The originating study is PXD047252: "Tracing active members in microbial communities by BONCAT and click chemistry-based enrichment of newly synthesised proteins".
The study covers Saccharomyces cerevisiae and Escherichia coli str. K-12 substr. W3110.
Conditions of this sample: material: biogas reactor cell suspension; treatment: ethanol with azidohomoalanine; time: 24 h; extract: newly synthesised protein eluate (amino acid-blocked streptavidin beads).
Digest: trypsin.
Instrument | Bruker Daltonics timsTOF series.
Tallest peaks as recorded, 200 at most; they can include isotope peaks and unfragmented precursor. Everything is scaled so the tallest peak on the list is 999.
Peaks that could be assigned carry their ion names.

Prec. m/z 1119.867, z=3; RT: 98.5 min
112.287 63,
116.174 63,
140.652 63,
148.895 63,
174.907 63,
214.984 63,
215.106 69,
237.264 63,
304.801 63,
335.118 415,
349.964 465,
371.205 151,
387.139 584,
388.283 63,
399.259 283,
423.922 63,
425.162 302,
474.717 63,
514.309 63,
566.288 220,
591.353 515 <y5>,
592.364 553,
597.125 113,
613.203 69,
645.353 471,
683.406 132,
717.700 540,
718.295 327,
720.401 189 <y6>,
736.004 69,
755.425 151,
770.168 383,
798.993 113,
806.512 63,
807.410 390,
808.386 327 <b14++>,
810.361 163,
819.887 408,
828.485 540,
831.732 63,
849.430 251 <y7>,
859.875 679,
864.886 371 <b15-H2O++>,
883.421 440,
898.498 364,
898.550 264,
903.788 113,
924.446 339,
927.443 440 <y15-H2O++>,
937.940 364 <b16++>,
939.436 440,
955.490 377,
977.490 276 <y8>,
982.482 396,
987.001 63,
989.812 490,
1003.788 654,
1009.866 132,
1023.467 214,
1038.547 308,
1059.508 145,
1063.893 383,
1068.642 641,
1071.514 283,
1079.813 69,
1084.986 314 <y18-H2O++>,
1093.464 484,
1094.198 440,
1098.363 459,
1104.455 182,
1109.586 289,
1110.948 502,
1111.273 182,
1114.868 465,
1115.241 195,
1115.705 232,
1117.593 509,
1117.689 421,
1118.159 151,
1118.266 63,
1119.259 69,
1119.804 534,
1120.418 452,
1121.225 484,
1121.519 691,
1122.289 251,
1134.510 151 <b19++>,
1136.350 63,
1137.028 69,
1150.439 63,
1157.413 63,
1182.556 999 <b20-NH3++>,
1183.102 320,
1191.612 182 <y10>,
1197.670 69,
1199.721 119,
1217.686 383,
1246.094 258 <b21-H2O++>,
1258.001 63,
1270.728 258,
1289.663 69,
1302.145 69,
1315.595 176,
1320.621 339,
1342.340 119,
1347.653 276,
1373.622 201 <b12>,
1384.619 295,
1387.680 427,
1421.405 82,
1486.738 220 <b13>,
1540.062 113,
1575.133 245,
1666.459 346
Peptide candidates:
1. [Gln->pyro-Glu]-QVLDNLTM[Oxidation]EKSDLEMQYETLQEELM[Oxidation]ALK (90%)
Elemental formula: C143H233N33O53S3 | Monoisotopic mass: 3356.5714 Da | Share of listed intensity explained: 16% | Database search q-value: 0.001 | Protein: Keratin, type I cytoskeletal 9 (KRT9, P35527) | Precursor neutral mass: 3356.579 Da | Residues the ladder does not order: Q1-D12, M15-Q16, Y17-E18, L24-K28